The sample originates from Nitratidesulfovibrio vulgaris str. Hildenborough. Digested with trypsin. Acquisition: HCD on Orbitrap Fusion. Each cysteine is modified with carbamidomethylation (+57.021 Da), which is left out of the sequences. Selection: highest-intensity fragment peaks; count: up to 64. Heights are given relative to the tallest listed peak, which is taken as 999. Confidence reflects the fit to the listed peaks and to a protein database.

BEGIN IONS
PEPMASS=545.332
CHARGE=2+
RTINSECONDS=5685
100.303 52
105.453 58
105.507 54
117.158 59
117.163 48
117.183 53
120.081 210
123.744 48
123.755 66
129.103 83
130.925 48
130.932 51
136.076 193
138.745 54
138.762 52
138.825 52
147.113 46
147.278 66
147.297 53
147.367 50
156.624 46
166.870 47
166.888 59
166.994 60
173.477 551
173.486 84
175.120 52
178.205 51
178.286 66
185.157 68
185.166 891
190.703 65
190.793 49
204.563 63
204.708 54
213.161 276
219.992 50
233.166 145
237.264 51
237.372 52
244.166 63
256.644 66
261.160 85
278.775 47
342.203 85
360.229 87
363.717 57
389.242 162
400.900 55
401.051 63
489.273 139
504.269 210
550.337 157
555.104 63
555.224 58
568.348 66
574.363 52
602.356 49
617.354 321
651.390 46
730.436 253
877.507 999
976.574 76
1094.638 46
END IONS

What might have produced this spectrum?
{"IVFLLDLEK": 0.99}

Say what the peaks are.
120.081 (Imm-F), 129.103 (y1-H2O), 147.113 (y1), 185.166 (a2), 213.161 (b2), 233.166 (int(FL-CO)), 261.160 (int(FL)), 342.203 (int(LLD)), 360.229 (b3), 389.242 (y3), 489.273 (int(FLLD)), 504.269 (y4), 617.354 (y5), 730.436 (y6), 877.507 (y7), 976.574 (y8)